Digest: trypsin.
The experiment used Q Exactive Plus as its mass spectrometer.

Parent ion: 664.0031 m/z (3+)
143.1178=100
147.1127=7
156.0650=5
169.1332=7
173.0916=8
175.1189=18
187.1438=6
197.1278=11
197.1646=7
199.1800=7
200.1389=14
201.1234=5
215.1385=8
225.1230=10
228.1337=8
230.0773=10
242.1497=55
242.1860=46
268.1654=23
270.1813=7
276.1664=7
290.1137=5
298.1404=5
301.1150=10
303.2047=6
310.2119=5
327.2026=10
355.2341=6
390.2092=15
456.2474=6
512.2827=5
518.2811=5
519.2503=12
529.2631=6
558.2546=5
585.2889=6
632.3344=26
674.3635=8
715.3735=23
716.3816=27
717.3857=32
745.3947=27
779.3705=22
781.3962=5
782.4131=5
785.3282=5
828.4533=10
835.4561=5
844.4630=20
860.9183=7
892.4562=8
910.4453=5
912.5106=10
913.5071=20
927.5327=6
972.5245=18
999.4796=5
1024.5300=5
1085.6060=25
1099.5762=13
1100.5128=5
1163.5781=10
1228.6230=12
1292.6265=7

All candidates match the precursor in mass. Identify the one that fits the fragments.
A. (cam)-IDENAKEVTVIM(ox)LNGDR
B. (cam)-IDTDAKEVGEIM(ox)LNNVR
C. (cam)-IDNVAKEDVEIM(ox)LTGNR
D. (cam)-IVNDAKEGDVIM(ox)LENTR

D
Ion types: b and y; matched: 3 for A, 4 for B, 4 for C and 13 for D.

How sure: 85%
Interpreted peaks:
  143.12 a1+
  175.12 y1+
  242.19 a2+
  270.18 b2+
  276.17 y2+
  301.12 internal-NDA
  390.21 y3+
  519.25 y4+
  632.33 y5+
  715.37 y6-CH4SO+
  779.37 y6+
  828.45 y7-CH4SO+
  860.92 y15++
  892.46 y7+
  910.45 y16++
  999.48 b9+
  1099.58 y10-CH4SO+
  1163.58 y10+
  1228.62 y11-CH4SO+
  1292.63 y11+